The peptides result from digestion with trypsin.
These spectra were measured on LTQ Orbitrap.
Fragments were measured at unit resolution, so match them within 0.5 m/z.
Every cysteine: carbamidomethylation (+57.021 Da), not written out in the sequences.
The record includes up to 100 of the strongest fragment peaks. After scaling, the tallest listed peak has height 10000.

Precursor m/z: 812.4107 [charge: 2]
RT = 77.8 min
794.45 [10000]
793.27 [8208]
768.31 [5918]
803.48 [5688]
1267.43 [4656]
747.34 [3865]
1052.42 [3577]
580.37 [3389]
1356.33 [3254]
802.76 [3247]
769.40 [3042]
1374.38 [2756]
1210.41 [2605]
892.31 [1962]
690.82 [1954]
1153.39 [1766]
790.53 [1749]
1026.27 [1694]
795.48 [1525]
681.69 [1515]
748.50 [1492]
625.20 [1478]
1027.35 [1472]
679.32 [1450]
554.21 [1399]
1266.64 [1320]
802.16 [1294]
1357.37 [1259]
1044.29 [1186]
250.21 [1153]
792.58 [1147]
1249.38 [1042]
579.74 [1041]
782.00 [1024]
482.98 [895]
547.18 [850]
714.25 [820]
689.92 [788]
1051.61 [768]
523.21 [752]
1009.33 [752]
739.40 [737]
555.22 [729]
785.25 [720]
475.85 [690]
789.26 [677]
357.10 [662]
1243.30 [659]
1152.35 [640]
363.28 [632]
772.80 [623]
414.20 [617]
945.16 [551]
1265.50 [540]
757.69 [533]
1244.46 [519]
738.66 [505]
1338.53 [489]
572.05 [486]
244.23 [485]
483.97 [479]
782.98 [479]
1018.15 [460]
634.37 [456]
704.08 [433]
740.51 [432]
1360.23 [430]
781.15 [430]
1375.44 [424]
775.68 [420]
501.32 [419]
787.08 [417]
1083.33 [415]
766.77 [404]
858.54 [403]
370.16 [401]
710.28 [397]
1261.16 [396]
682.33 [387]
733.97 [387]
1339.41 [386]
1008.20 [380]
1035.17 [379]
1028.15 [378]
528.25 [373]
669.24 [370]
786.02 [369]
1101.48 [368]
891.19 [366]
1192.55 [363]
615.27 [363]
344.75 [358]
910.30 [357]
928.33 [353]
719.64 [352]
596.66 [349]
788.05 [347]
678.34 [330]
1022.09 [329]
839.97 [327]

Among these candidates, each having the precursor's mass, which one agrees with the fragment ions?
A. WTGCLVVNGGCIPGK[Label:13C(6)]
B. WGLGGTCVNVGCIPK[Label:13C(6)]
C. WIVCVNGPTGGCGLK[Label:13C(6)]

B, that is, WGLGGTCVNVGCIPK[Label:13C(6)]. Totals of matched b and y ions: 5 for A, 23 for B and 6 for C.

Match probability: 99%
Peak annotations: [(250.21, "y2 +PK[Label:13C(6)]"), (523.21, "y4 +CI"), (679.32, "y6 +VG"), (793.27, "y7 +N"), (892.31, "y8 +V"), (1052.42, "y9 +C"), (1153.39, "y10 +T"), (1210.41, "y11 +G"), (1267.43, "y12 +G"), (690.82, "y13²⁺ +L"), (357.10, "b3 +WGL"), (572.05, "b6 +GGT"), (945.16, "b9 +CVN"), (1044.29, "b10 +V"), (1101.48, "b11 +G"), (1374.38, "b13 +CI"), (1249.38, "y12-H2O"), (625.20, "y12-H2O²⁺"), (681.69, "y13-H2O²⁺"), (554.21, "b6-H2O"), (928.33, "b9-NH3"), (1026.27, "b10-H2O"), (1083.33, "b11-H2O"), (1243.30, "b12-H2O"), (803.48, "parent-H2O²⁺"), (1375.44, "b13+i")]